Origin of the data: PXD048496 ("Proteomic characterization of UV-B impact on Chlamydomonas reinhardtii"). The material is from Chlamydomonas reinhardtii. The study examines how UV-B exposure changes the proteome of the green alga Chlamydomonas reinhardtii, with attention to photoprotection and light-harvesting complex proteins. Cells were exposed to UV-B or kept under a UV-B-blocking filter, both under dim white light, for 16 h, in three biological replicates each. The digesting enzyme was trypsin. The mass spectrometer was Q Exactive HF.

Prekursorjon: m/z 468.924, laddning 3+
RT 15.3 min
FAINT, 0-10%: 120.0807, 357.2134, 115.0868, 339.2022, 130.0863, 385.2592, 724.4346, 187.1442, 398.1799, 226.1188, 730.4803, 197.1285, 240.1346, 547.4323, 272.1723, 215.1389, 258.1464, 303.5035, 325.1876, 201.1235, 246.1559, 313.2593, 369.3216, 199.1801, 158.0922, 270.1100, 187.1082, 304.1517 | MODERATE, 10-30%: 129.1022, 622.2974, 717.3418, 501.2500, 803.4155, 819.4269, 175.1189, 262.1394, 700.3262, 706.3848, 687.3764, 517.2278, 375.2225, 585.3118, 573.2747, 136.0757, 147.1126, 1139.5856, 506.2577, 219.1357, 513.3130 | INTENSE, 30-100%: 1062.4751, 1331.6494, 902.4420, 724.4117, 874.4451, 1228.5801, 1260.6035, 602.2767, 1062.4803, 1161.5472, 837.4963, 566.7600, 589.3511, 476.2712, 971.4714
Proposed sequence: EKVTSGDVITIDK 0.90
Modifications: none
Formula: C60H105N15O23
Cleavages seen: 8 of 12
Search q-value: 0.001
Protein: RuvB-like helicase (CHLRE_10g442700v5, A8II71)
Protein positions: 184-196
Taxon: Chlamydomonas reinhardtii
Precursor neutral mass: 1403.750 Da
Residues the ladder does not order: E1-K2, T4-D7
Identified fragments: 147.11 [y1] | 262.14 [y2] | 375.22 [y3] | 476.27 [y4] | 589.35 [y5] | 258.15 [b2] | 357.21 [b3] | 717.34 [b7] | 129.10 [y1-H2O] | 130.09 [y1-NH3] | 240.13 [b2-H2O] | 339.20 [b3-H2O]